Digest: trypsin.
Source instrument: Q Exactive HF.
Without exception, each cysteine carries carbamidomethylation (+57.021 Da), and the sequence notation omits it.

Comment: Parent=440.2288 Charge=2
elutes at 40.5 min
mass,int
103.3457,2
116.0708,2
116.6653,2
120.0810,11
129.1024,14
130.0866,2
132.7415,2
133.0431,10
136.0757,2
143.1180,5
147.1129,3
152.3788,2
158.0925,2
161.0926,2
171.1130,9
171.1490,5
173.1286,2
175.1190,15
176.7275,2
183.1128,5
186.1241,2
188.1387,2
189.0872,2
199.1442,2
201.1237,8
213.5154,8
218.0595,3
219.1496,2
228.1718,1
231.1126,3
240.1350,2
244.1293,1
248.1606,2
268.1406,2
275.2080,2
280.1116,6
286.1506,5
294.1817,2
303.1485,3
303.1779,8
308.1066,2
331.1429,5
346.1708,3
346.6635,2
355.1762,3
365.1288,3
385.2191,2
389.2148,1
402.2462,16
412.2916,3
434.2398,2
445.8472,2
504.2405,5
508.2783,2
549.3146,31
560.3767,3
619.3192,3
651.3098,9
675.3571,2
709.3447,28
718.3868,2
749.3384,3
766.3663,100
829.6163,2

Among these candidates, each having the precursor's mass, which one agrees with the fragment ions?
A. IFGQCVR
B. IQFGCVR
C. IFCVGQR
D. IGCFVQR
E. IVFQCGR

The answer is D. Totals of matched b and y ions: 2 for A, 3 for B, 3 for C, 9 for D and 2 for E.

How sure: very high
Marked peaks: {"y6": 766.3663, "y4": 549.3146, "y5": 709.3447, "y3": 402.2462, "y1": 175.1190, "imm. F": 120.0810, "imm. C(cam)": 133.0431, "b2": 171.1130, "y2": 303.1779, "internal CF-28": 280.1116, "a2": 143.1180, "b3": 331.1429, "y2-17": 286.1506, "y5^2": 355.1762, "internal GC": 218.0595, "y6-17": 749.3384, "internal GCF": 365.1288, "a3": 303.1485, "internal CF": 308.1066, "y3-17": 385.2191, "y5-17^2": 346.6635, "y1-17": 158.0925}